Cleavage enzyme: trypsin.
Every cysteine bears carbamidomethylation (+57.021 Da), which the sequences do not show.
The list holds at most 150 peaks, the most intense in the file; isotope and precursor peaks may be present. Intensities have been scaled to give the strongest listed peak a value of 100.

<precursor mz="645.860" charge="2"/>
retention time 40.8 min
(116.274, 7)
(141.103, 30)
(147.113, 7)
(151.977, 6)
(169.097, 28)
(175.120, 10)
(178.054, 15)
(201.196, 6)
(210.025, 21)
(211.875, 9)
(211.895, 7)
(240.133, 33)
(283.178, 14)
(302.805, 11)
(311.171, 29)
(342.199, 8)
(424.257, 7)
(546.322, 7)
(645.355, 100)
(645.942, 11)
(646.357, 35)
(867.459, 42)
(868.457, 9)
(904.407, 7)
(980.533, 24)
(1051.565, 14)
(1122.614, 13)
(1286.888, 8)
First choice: APAAIGTYSQAIK, 90%
Mods: none
Elemental formula: C58H95N15O18
Explained intensity: 50%
Backbone bonds with an ion: 6 of 12
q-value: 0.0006
Observed mass: 1289.705 Da
Assigned peaks: a(2) at 141.103, y(1) at 147.113, b(2) at 169.097, b(3) at 240.133, a(4) at 283.178, b(4) at 311.171, b(5) at 424.257, y(5) at 546.322, y(8) at 867.459, y(8) M+1 at 868.457, y(9) at 980.533, y(10) at 1051.565, y(11) at 1122.614